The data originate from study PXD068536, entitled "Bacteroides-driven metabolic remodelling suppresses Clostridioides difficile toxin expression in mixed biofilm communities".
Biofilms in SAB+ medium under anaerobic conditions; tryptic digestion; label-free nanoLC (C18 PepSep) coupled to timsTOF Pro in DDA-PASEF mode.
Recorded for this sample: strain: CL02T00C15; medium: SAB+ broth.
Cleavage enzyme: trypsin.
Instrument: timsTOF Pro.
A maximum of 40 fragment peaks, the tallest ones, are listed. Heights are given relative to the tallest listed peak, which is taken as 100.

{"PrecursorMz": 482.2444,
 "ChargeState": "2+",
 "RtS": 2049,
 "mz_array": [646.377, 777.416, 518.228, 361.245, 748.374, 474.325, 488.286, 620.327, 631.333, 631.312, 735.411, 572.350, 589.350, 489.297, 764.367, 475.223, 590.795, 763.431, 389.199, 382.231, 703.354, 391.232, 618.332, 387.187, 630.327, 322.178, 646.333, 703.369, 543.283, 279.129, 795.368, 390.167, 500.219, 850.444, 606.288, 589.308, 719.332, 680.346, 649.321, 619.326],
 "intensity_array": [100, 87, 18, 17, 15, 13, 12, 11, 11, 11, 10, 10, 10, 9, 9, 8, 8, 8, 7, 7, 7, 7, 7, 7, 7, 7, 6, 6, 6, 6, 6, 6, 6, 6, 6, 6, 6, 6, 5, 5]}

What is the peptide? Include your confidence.
GEMGDLTIK
Conf.: near certain

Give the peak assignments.
361.245 (y3) | 474.325 (y4) | 589.350 (y5) | 646.377 (y6) | 777.416 (y7) | 387.187 (int. GDLT)

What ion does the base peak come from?
The peak at m/z 646.377 comes from y6, that is, the last 6 residues (GDLTIK), charge 1+.

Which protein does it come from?
Chaperone protein HtpG (htpG, A0A4R4GFZ1), residues 54 to 62 (other genes whose proteins hold it: 1).

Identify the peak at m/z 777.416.
That's y7 at m/z 777.416, in other words the last 7 residues (MGDLTIK), charge 1+.